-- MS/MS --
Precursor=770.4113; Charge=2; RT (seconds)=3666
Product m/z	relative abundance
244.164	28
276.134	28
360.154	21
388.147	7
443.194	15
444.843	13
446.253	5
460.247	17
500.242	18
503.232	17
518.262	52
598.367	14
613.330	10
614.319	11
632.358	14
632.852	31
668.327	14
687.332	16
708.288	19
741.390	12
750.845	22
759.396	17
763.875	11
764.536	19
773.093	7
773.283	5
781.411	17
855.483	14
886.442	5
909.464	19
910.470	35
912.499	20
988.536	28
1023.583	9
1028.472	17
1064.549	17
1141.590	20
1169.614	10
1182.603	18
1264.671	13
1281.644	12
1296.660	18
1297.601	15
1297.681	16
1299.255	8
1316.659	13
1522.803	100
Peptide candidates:
1. QFELIQLHATDPK	99%
Elemental formula: C70H110N18O21
Calculated mass: 1538.8093 Da
Precursor mass error: -0.8 ppm
Backbone bonds with an ion: 7 of 12
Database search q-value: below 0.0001
Protein's organism: Flavobacterium johnsoniae
Precursor neutral mass: 1538.808 Da
Fragment annotation:
mz,ion
518.262,b4
632.852,y11^2
244.164,y2
276.134,b2
909.464,y8
500.242,b4-H2O
1296.660,b11
460.247,y4
781.411,y7
759.396,b6
668.327,y6
1264.671,y11
741.390,b6-H2O
614.319,b5-NH3
613.330,b5-H2O
388.147,b3-NH3

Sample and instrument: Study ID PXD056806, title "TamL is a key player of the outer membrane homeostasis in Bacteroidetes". This one is from Flavobacterium johnsoniae. Cleaved with trypsin. The instrument was timsTOF Pro.